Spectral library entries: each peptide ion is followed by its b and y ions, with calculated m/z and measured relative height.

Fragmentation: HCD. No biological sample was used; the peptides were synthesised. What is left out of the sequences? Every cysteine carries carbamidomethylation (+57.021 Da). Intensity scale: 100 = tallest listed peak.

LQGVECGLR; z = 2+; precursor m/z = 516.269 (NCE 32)
mass=175.119;height=5 [y_1+]
mass=242.150;height=18 [b_2+]
mass=299.171;height=6 [b_3+]
mass=345.224;height=6 [y_3+]
mass=459.727;height=3 [y_8++]
mass=505.255;height=12 [y_4+]
mass=634.298;height=19 [y_5+]
mass=733.366;height=7 [y_6+]
mass=790.388;height=100 [y_7+]
mass=918.446;height=5 [y_8+]

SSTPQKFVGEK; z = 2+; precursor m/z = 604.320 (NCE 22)
mass=147.113;height=13 [y_1+]
mass=175.071;height=4 [b_2+]
mass=276.119;height=4 [b_3+]
mass=276.155;height=2 [y_2+]
mass=333.177;height=16 [y_3+]
mass=354.208;height=3 [y_6++]
mass=432.245;height=6 [y_4+]
mass=466.764;height=100 [y_8++]
mass=501.230;height=1 [b_5+]
mass=517.287;height=46 [y_9++]
mass=560.803;height=6 [y_10++]
mass=579.314;height=6 [y_5+]
mass=629.325;height=2 [b_6+]
mass=707.409;height=5 [y_6+]
mass=776.394;height=4 [b_7+]
mass=875.462;height=9 [b_8+]
mass=932.520;height=44 [y_8+]
mass=1033.568;height=3 [y_9+]
mass=1061.526;height=10 [b_10+]

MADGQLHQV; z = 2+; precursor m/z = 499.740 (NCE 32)
mass=118.086;height=4 [y_1+]
mass=203.085;height=60 [b_2+]
mass=246.145;height=16 [y_2+]
mass=318.112;height=16 [b_3+]
mass=375.133;height=2 [b_4+]
mass=383.204;height=100 [y_3+]
mass=496.288;height=25 [y_4+]
mass=503.192;height=1 [b_5+]
mass=624.346;height=5 [y_5+]
mass=681.368;height=41 [y_6+]
mass=796.395;height=81 [y_7+]
mass=867.432;height=72 [y_8+]

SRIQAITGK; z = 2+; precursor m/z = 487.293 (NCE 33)
mass=147.113;height=45 [y_1+]
mass=204.134;height=75 [y_2+]
mass=243.145;height=5 [b_4++]
mass=244.140;height=8 [b_2+]
mass=278.664;height=9 [b_5++]
mass=305.182;height=65 [y_3+]
mass=357.224;height=4 [b_3+]
mass=385.730;height=12 [b_7++]
mass=414.240;height=3 [b_8++]
mass=418.266;height=6 [y_4+]
mass=443.777;height=2 [y_8++]
mass=485.283;height=23 [b_4+]
mass=489.303;height=7 [y_5+]
mass=556.320;height=100 [b_5+]
mass=617.362;height=3 [y_6+]
mass=669.404;height=72 [b_6+]
mass=730.446;height=9 [y_7+]
mass=770.452;height=37 [b_7+]
mass=827.473;height=37 [b_8+]

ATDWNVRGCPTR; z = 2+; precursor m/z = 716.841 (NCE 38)
mass=173.092;height=8 [b_2+]
mass=175.119;height=40 [y_1+]
mass=276.167;height=3 [y_2+]
mass=288.119;height=8 [b_3+]
mass=373.219;height=13 [y_3+]
mass=373.690;height=2 [y_6++]
mass=423.224;height=6 [y_7++]
mass=474.198;height=3 [b_4+]
mass=480.246;height=5 [y_8++]
mass=533.250;height=4 [y_4+]
mass=573.285;height=100 [y_9++]
mass=588.241;height=4 [b_5+]
mass=590.271;height=33 [y_5+]
mass=630.799;height=5 [y_10++]
mass=687.310;height=5 [b_6+]
mass=746.373;height=2 [y_6+]
mass=843.411;height=5 [b_7+]
mass=1060.463;height=7 [b_9+]
mass=1258.563;height=4 [b_11+]

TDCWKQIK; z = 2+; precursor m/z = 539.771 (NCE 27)
mass=147.113;height=32 [y_1+]
mass=217.082;height=20 [b_2+]
mass=260.197;height=12 [y_2+]
mass=377.113;height=18 [b_3+]
mass=388.255;height=13 [y_3+]
mass=410.176;height=2 [b_6++]
mass=431.734;height=100 [y_6++]
mass=489.247;height=42 [y_7++]
mass=516.350;height=21 [y_4+]
mass=563.192;height=4 [b_4+]
mass=691.287;height=5 [b_5+]
mass=702.430;height=28 [y_5+]
mass=819.345;height=18 [b_6+]
mass=862.460;height=33 [y_6+]
mass=932.429;height=20 [b_7+]
mass=977.487;height=5 [y_7+]

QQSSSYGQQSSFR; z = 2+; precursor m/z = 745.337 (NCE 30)
mass=175.119;height=13 [y_1+]
mass=257.124;height=7 [b_2+]
mass=322.187;height=9 [y_2+]
mass=344.156;height=26 [b_3+]
mass=409.219;height=18 [y_3+]
mass=431.188;height=8 [b_4+]
mass=486.730;height=3 [y_8++]
mass=496.251;height=30 [y_4+]
mass=518.221;height=2 [b_5+]
mass=624.310;height=31 [y_5+]
mass=681.284;height=2 [b_6+]
mass=752.369;height=18 [y_6+]
mass=809.390;height=100 [y_7+]
mass=972.453;height=67 [y_8+]
mass=1059.485;height=62 [y_9+]
mass=1146.517;height=91 [y_10+]
mass=1233.549;height=9 [y_11+]

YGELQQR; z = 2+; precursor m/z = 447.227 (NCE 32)
mass=175.119;height=18 [y_1+]
mass=221.092;height=21 [b_2+]
mass=303.178;height=10 [y_2+]
mass=350.135;height=10 [b_3+]
mass=431.236;height=23 [y_3+]
mass=544.320;height=38 [y_4+]
mass=673.363;height=27 [y_5+]
mass=730.384;height=100 [y_6+]

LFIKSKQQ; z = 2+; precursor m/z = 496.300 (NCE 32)
mass=147.076;height=30 [y_1+]
mass=261.160;height=87 [b_2+]
mass=275.135;height=11 [y_2+]
mass=309.682;height=11 [y_5++]
mass=366.224;height=30 [y_6++]
mass=374.244;height=4 [b_3+]
mass=403.230;height=15 [y_3+]
mass=439.758;height=43 [y_7++]
mass=490.262;height=56 [y_4+]
mass=589.371;height=5 [b_5+]
mass=618.357;height=100 [y_5+]
mass=717.466;height=3 [b_6+]
mass=731.441;height=90 [y_6+]
mass=845.524;height=10 [b_7+]
mass=878.509;height=17 [y_7+]